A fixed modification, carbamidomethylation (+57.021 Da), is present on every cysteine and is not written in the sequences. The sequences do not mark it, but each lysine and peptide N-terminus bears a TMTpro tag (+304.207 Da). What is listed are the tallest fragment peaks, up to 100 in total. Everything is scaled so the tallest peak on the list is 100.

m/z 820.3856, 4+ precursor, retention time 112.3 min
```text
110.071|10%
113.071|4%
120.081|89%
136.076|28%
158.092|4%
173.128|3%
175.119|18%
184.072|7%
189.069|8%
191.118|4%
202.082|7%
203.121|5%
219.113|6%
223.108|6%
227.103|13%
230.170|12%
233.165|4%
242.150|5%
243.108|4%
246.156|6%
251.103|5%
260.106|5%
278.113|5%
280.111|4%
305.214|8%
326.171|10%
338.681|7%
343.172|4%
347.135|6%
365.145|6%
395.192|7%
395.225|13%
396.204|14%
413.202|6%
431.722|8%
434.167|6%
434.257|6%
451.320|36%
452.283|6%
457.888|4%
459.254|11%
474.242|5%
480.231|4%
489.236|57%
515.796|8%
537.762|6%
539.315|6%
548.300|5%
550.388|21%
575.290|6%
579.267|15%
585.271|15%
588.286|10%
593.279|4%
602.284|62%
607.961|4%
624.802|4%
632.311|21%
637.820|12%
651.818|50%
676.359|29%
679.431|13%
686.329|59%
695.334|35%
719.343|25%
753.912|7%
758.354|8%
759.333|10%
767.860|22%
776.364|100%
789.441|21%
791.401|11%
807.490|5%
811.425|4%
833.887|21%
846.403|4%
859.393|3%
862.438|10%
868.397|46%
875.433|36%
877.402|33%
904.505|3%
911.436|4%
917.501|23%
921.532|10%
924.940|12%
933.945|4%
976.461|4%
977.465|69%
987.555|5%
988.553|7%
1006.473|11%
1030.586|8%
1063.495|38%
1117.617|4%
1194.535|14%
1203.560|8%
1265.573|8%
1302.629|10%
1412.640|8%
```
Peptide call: FSHDADPEVSYNSIFAMGMVGSGTNNAR
Estimated probability: 99%
Close rivals: none close
Modified residues: only the fixed ones
Molecular formula: C134[13C]7H213N37[15N]2O47S2
Calculated monoisotopic mass: 3277.5093 Da
Share of listed intensity explained: 75%
Bonds covered: 24 of 27
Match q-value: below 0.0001
Protein: 26S proteasome non-ATPase regulatory subunit 2 (PSMD2, Q13200)
Protein's organism: Homo sapiens
Neutral mass: 3277.513 Da
What each peak is: 110.071 imm H, 120.081 imm F, 136.076 imm Y, 158.092 y1-NH3, 175.119 y1, 184.072 int NS-H2O, 189.069 int MG, 191.118 int FA-CO, 202.082 int NS, 219.113 int FA, 223.108 int SY-CO, 227.103 int PE, 246.156 y2, 251.103 int SY, 260.106 int AMG, 278.113 int YN, 305.214 tag ion, 326.171 int PEV, 343.172 y3-NH3, 347.135 int SYN-H2O, 365.145 int SYN, 396.204 b4++, 413.202 int PEVS, 431.722 b5++, 452.283 b1, 474.242 y4, 480.231 b6-H2O++, 489.236 b6++, 537.762 b7++, 539.315 b2, 575.290 y5, 593.279 b8-H2O++, 602.284 b8++, 632.311 y6, 651.818 b9++, 686.329 b10-H2O++, 695.334 b10++, 719.343 y7, 758.354 y8-H2O, 759.333 y8-NH3, 767.860 b11-H2O++, 776.364 y8, 791.401 b4, 833.887 b12++, 862.438 b5, 868.397 b13-H2O++, 875.433 y9, 877.402 b13++, 924.940 b14-H2O++, 933.945 b14++, 977.465 b6, 1006.473 y10, 1063.495 y11, 1194.535 y12, 1203.560 b8, 1265.573 y13, 1302.629 b9, 1412.640 y14
Looks chimeric with: ENQLQLSCFINQEVK [z=3] - 451.320 y1, 548.300 b2, 550.388 y2, 676.359 b3, 679.431 y3, 789.441 b4, 807.490 y4, 917.501 b5, 921.532 y5, 1030.586 b6, 1117.617 b7

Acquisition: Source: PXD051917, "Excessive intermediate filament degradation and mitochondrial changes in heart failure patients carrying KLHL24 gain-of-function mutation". Biological source: Homo sapiens. Protease used: trypsin. Run on Orbitrap Exploris 480, fragmented with HCD.